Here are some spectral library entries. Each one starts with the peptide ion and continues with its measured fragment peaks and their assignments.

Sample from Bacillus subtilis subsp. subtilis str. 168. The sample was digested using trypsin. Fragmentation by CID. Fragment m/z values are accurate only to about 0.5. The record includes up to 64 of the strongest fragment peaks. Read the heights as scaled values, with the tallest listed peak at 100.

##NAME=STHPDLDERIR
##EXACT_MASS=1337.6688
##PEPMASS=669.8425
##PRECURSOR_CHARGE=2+
"#","m/e","RA %","assignment"
"1","264.06","9.8",""
"2","282.22","5.2",""
"3","288.31","5.0","y(2)"
"4","290.19","9.3",""
"5","308.13","5.0","b(3)-H2O"
"6","326.08","19.8","b(3)"
"7","332.06","4.3",""
"8","357.08","5.0",""
"9","401.42","7.3","y(6)(2+)"
"10","417.30","4.8",""
"11","441.23","6.1",""
"12","444.34","13.7","y(3)"
"13","507.39","37.3","y(8)(2+)"
"14","513.46","12.0",""
"15","538.19","48.2","b(5)"
"16","539.20","10.0","b(5) 13C"
"17","541.38","21.6",""
"18","546.01","4.8",""
"19","549.67","4.7",""
"20","555.25","15.8","y(4)-H2O"
"21","556.36","7.8",""
"22","558.23","6.3",""
"23","566.75","6.3",""
"24","567.53","14.0",""
"25","573.33","78.7","y(4)"
"26","574.42","12.8","y(4) 13C"
"27","575.93","40.2","y(9)(2+)"
"28","604.64","5.7",""
"29","605.52","7.7",""
"30","626.44","18.3","y(10)(2+)"
"31","630.64","5.6",""
"32","638.00","4.6",""
"33","639.13","7.7",""
"34","640.10","13.0",""
"35","645.81","12.7",""
"36","646.50","4.4",""
"37","647.71","12.1",""
"38","648.53","9.5",""
"39","651.57","20.3",""
"40","652.43","45.7",""
"41","653.38","9.4",""
"42","660.23","10.2",""
"43","661.04","100.0","parent-H2O(2+)"
"44","661.96","5.4",""
"45","688.36","4.2","y(5)"
"46","766.35","42.6","b(7)"
"47","767.35","13.8","b(7) 13C"
"48","783.46","17.1","y(6)-H2O"
"49","784.43","13.7",""
"50","801.46","45.2","y(6)"
"51","802.48","14.3","y(6) 13C"
"52","857.54","4.9",""
"53","895.46","7.4","b(8)"
"54","953.62","9.9",""
"55","954.58","4.7",""
"56","978.71","4.5",""
"57","995.50","17.4","y(8)-H2O"
"58","996.53","31.8","y(8)-NH3"
"59","997.52","8.6","y(8)-NH3 13C"
"60","1013.54","28.2","y(8)"
"61","1014.66","7.8","y(8) 13C"
"62","1164.71","6.3","b(10)"
"63","1165.70","4.3","b(10) 13C"
"64","1182.55","5.9",""
Est. probability: 99%

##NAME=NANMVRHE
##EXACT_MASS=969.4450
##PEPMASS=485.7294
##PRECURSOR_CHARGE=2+
"#","m/e","RA %","assignment"
"1","186.08","7.7","b(2)"
"2","226.13","6.4",""
"3","244.12","19.8",""
"4","285.20","6.8","y(2)"
"5","337.26","5.2",""
"6","372.31","10.4",""
"7","373.21","6.9",""
"8","389.64","5.3",""
"9","393.32","28.4","y(6)(2+)"
"10","397.30","5.3",""
"11","398.32","10.6",""
"12","403.74","11.5",""
"13","412.08","17.1",""
"14","413.03","10.9",""
"15","414.56","5.6",""
"16","421.06","48.1",""
"17","421.72","15.9",""
"18","424.41","5.7",""
"19","425.32","8.4",""
"20","427.32","5.3",""
"21","428.69","8.8",""
"22","429.48","5.6",""
"23","431.30","9.2","b(4)"
"24","432.27","10.3",""
"25","433.16","16.8",""
"26","434.01","20.4",""
"27","440.30","10.4",""
"28","441.24","19.6","y(3)"
"29","442.29","9.1",""
"30","443.28","5.0",""
"31","444.34","5.2",""
"32","446.67","4.8",""
"33","448.14","6.9",""
"34","449.06","5.0",""
"35","450.16","12.1",""
"36","451.29","5.4",""
"37","452.55","8.5",""
"38","453.51","5.4",""
"39","455.47","11.7",""
"40","456.33","6.4",""
"41","457.30","4.9",""
"42","458.43","5.1",""
"43","459.48","8.3",""
"44","460.30","4.9",""
"45","463.15","13.4",""
"46","464.01","8.3",""
"47","467.43","42.7",""
"48","468.36","83.9",""
"49","469.28","18.6",""
"50","470.40","7.5",""
"51","471.30","6.9",""
"52","474.09","8.8",""
"53","476.47","91.6","parent-H2O(2+)"
"54","477.37","100.0",""
"55","478.56","5.8",""
"56","530.16","5.6",""
"57","540.40","12.2","y(4)"
"58","671.51","11.1","y(5)"
"59","686.50","11.5","b(6)"
"60","768.48","5.6","y(6)-NH3"
"61","785.50","25.2","y(6)"
"62","786.36","12.5","y(6) 13C"
"63","822.75","5.5",""
"64","824.49","7.0",""
Est. probability: 99%

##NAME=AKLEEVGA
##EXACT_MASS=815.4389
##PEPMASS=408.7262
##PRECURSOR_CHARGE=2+
"#","m/e","RA %","assignment"
"1","129.05","8.5","y(2)-H2O"
"2","147.04","27.5","y(2)"
"3","157.07","1.9",""
"4","185.21","7.7",""
"5","200.12","18.6","b(2)"
"6","201.14","4.0",""
"7","213.13","7.1",""
"8","244.25","5.9",""
"9","246.14","16.4","y(3)"
"10","247.19","2.5",""
"11","268.30","2.9",""
"12","313.34","6.3","b(3)"
"13","335.84","1.9",""
"14","350.46","3.1",""
"15","352.34","1.9",""
"16","356.98","7.2",""
"17","357.95","2.3",""
"18","364.20","8.8","b(7)(2+) or y(7)-H2O(2+)"
"19","364.86","2.6",""
"20","375.18","38.1","y(4)"
"21","376.25","2.8","y(4) 13C"
"22","385.89","5.7",""
"23","387.28","6.2",""
"24","390.62","5.2",""
"25","391.32","4.0",""
"26","393.19","10.2",""
"27","394.04","2.1",""
"28","396.41","4.7",""
"29","397.17","4.3",""
"30","399.09","6.1",""
"31","399.87","46.6","parent-H2O(2+)"
"32","400.82","1.9",""
"33","424.33","4.5","b(4)-H2O"
"34","442.28","56.3","b(4)"
"35","443.27","4.5","b(4) 13C"
"36","471.28","3.2",""
"37","478.51","2.0",""
"38","498.18","2.5",""
"39","499.18","2.3",""
"40","504.33","13.1","y(5)"
"41","505.49","2.0","y(5) 13C"
"42","512.76","3.5",""
"43","538.49","2.0",""
"44","539.48","2.6",""
"45","546.70","2.1",""
"46","553.26","2.4","b(5)-H2O"
"47","569.46","3.0",""
"48","571.31","33.1","b(5)"
"49","572.34","12.0","b(5) 13C"
"50","573.45","3.3",""
"51","599.37","4.7","y(6)-H2O"
"52","602.50","2.2",""
"53","604.35","36.3",""
"54","605.34","2.6",""
"55","616.24","6.2",""
"56","617.36","46.0","y(6)"
"57","618.49","4.6","y(6) 13C"
"58","652.39","2.9","b(6)-H2O"
"59","669.61","6.0",""
"60","670.42","100.0","b(6)"
"61","671.38","10.8","b(6) 13C"
"62","727.43","34.9","b(7)"
"63","728.51","4.4","b(7) 13C"
"64","745.48","3.0","y(7)"
Est. probability: 99%

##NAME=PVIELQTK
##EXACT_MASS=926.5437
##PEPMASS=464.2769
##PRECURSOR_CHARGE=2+
"#","m/e","RA %","assignment"
"1","169.07","17.6","a(2)"
"2","197.08","18.5","b(2)"
"3","203.08","9.0",""
"4","260.19","2.7",""
"5","288.17","3.4",""
"6","310.14","4.0",""
"7","356.44","2.7",""
"8","376.13","5.1","y(3)"
"9","397.60","9.4",""
"10","398.31","11.2",""
"11","399.56","5.7",""
"12","405.84","3.6",""
"13","406.94","5.2",""
"14","410.47","2.8",""
"15","411.32","2.6",""
"16","413.57","2.6",""
"17","414.31","2.6",""
"18","418.07","2.6",""
"19","419.06","5.0",""
"20","420.47","2.6",""
"21","426.39","6.7",""
"22","428.54","4.2",""
"23","436.21","4.3",""
"24","436.98","4.1",""
"25","439.04","5.3",""
"26","441.04","10.1",""
"27","442.03","7.8",""
"28","445.12","13.9",""
"29","446.02","18.9",""
"30","447.03","5.8",""
"31","448.35","2.9",""
"32","450.38","6.0",""
"33","451.61","5.7",""
"34","452.58","3.7",""
"35","454.56","60.2",""
"36","455.44","43.2",""
"37","456.33","6.1",""
"38","489.31","7.7","y(4)"
"39","513.17","2.6",""
"40","528.45","3.6",""
"41","529.59","3.4",""
"42","535.46","3.1",""
"43","536.52","3.8",""
"44","537.22","6.3",""
"45","546.79","2.6",""
"46","552.41","3.6","b(5)"
"47","563.16","5.4",""
"48","567.50","3.7",""
"49","573.11","4.7",""
"50","574.19","7.8",""
"51","581.05","2.9",""
"52","588.01","2.6",""
"53","608.35","2.9",""
"54","618.32","20.0","y(5)"
"55","619.48","2.6","y(5) 13C"
"56","638.30","12.6",""
"57","639.36","6.0",""
"58","684.39","6.3",""
"59","702.49","3.1",""
"60","731.47","100.0","y(6)"
"61","732.48","7.2","y(6) 13C"
"62","794.46","8.0",""
"63","795.47","5.3",""
"64","830.53","8.2","y(7)"
Est. probability: 98%